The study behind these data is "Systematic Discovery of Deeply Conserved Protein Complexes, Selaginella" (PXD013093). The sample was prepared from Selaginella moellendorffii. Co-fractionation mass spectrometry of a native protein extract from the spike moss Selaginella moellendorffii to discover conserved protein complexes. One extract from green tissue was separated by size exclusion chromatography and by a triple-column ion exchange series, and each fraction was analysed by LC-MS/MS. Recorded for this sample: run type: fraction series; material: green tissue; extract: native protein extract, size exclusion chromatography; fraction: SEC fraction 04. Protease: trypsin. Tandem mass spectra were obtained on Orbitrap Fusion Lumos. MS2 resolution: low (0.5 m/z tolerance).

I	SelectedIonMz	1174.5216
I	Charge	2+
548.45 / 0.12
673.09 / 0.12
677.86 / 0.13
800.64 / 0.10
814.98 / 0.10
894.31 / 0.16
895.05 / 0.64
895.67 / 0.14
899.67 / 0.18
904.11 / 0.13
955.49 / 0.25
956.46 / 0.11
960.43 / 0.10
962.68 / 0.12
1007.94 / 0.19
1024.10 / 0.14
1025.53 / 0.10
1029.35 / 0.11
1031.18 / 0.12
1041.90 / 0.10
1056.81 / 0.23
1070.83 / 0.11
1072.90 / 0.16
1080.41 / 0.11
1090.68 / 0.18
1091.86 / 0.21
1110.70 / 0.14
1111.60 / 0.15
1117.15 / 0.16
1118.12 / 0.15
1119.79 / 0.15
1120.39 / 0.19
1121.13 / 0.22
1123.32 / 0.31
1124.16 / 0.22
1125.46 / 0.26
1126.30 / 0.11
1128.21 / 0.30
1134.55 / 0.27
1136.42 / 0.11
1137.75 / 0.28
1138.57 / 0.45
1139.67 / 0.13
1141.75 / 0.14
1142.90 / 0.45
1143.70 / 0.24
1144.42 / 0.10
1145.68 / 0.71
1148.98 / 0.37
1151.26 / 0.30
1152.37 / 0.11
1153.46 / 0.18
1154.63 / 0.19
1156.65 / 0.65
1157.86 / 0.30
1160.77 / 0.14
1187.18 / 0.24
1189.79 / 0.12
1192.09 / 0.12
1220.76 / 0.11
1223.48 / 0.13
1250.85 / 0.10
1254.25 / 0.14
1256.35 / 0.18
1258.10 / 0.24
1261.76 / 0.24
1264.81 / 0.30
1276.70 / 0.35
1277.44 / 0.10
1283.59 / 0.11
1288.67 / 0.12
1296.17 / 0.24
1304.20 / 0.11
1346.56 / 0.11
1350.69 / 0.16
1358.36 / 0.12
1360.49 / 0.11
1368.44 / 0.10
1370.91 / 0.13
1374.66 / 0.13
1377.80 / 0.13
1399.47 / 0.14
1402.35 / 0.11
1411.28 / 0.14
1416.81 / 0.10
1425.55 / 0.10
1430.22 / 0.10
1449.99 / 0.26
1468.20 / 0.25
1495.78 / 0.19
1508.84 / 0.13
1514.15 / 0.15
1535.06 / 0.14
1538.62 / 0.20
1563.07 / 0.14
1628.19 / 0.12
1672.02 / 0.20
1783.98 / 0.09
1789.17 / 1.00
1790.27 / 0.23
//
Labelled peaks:
y5	548.45
y9	962.68
y10 +Q	1090.68
y13 +DDE	1449.99
y14 +L	1563.07
y16 +PE	1789.17
y16++	895.05
b8	899.67
b15	1672.02
b16-NH3	1783.98
y16 M+1	1790.27
Interpretation: SEDEVPELDDEQSVVEQGTDK
Chance of being right: 0.80
Not ruled out: none